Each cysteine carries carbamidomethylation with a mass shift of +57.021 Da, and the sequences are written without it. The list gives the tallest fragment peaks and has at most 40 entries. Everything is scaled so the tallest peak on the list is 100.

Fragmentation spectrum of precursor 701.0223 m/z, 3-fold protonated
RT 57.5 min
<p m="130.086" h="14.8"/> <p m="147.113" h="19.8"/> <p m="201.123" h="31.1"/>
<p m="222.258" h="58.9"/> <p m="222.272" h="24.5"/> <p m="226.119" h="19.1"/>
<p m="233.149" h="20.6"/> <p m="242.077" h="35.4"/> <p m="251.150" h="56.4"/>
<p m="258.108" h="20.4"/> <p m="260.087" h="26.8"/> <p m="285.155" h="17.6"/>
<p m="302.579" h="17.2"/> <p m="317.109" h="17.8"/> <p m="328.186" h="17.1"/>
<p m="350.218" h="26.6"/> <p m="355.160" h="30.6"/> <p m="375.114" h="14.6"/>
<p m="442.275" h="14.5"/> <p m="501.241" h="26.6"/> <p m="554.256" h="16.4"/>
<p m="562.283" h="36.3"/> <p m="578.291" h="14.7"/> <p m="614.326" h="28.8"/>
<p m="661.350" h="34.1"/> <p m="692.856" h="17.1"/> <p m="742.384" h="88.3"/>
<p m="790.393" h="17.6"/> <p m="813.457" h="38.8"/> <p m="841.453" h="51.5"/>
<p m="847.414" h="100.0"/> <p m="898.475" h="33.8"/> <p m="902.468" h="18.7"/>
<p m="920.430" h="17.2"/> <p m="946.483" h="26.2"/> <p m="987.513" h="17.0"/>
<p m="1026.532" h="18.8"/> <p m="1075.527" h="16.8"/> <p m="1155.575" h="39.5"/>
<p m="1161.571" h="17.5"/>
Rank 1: SREQLQVGQEVGEVSNDVK
ID confidence: near certain, 99%
Mods: none; Formula: C86H145N27O34; Monoisotopic mass: 2100.0447 Da; Source protein: Uncharacterized protein (KK1_003853, A0A151SS48); Residues: 521-539; Precursor neutral mass: 2100.045 Da; Peptide ends: one end was not made by the enzyme; Order not fixed by the main ion series: S1-Q4, S15-V18
Ions assigned: 147.113 -> y1 +K | 562.283 -> y5 | 661.350 -> y6 +V | 790.393 -> y7 +E | 847.414 -> y8 +G | 946.483 -> y9 +V | 1075.527 -> y10 +E | 501.241 -> b4 | 614.326 -> b5 +L | 742.384 -> b6 +Q | 841.453 -> b7 +V | 898.475 -> b8 +G | 1026.532 -> b9 +Q | 1155.575 -> b10 +E | 578.291 -> b10 2+ | 130.086 -> y1-NH3 | 813.457 -> a7 | 258.108 -> int. EQ | 285.155 -> int. QVG | 317.109 -> int. SND

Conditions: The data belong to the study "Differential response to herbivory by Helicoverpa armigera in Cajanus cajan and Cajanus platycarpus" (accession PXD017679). Sampled organism(s): Cajanus cajan. Cleavage enzyme: trypsin. The instrument was Q Exactive HF.